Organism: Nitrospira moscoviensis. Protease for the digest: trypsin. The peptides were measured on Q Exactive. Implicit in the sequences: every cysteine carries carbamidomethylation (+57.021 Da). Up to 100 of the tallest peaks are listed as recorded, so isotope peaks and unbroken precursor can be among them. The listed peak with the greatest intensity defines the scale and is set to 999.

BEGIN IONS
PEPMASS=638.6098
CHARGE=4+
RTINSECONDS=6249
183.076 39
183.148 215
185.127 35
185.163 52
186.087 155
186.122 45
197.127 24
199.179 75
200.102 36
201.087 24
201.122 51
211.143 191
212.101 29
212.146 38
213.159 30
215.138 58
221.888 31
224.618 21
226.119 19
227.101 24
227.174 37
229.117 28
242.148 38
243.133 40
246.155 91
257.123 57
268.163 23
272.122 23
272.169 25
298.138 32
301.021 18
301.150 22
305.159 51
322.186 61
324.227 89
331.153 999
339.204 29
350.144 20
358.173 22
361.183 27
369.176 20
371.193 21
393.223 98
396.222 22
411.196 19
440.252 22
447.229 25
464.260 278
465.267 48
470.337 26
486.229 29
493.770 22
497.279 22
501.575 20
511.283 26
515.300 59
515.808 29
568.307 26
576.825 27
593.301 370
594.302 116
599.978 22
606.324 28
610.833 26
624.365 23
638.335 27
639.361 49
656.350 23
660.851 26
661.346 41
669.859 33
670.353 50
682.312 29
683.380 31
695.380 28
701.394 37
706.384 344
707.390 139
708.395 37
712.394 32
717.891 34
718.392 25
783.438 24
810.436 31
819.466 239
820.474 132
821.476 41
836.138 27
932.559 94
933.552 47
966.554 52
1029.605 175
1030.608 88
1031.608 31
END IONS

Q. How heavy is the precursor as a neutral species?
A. That works out to 2550.410 Da: (m/z − 1.00728) × 4.

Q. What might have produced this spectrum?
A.
#1 GQAQTAGPIKDLSALAPLLIEAAFR (confidence 99%)

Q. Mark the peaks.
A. y5 = 593.301 | y6 = 706.384 | y4 = 464.260 | y7 = 819.466 | internal PI-CO = 183.148 | internal PI = 211.143 | y9 = 1029.605 | b2 = 186.087 | y6 isotope = 707.390 | y7 isotope = 820.474 | y5 isotope = 594.302 | y3 = 393.223 | y8 = 932.559 | internal PLL = 324.227 | y9 isotope = 1030.608 | internal LL-CO = 199.179 | y2 = 322.186 | y9²⁺ = 515.300 | internal IE-CO = 215.138 | b3 = 257.123 | internal LS = 201.122 | y2-NH3 = 305.159 | y4 isotope = 465.267 | b14-NH3²⁺ = 661.346 | y7 2nd isotope = 821.476 | internal IE = 243.133 | internal EA-H2O = 183.076 | internal PI isotope = 212.146 | y6 2nd isotope = 708.395 | internal LL = 227.174 | internal QA = 200.102 | internal AL = 185.127 | b14²⁺ = 669.859 | y9 2nd isotope = 1031.608 | b17²⁺ = 810.436 | internal AGPI = 339.204 | b5 = 486.229 | internal DL = 229.117 | b14-H2O²⁺ = 660.851 | y4-NH3 = 447.229 | internal EA = 201.087 | internal EAA = 272.122 | internal GPI = 268.163 | internal AQT = 301.150 | internal QTAG = 358.173 | internal AGP = 226.119

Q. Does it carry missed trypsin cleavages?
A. 1 found, after K10.

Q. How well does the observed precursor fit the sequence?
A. The calculated m/z comes out at 638.6115, for an error of -2.7 ppm.

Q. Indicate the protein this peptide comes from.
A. DUF4136 domain-containing protein (NITMOv2_0893, A0A0K2G8P2), residues 162 to 186.